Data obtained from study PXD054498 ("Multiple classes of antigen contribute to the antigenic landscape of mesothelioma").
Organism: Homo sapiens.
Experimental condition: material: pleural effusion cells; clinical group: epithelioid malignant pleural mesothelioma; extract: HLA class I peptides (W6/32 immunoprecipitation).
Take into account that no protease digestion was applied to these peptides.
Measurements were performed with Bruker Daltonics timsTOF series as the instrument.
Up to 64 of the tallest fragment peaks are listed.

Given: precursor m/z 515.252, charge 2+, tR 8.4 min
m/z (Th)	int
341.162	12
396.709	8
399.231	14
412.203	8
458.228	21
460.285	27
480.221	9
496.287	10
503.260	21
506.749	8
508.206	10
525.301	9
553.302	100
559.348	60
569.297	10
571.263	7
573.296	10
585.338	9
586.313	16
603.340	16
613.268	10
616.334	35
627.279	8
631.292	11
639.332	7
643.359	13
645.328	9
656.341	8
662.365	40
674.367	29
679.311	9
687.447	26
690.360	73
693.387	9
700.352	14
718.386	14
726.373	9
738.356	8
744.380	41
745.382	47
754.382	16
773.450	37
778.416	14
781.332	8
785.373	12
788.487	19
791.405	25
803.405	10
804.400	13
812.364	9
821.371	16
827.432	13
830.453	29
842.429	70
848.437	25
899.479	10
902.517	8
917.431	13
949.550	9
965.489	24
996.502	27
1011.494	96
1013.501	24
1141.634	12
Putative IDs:
1. RELPGHTGY	99%
PTMs: none
Intensity explained: 29%
Peak assignments:
b5 553.30
b6 690.36
y7 744.38
a6 662.37
b8-18 830.45
b7 791.41
b8 848.44
b3 399.23
y6 631.29
b4 496.29
y6-18 613.27
y7-18 726.37
prec-17^2+ 506.75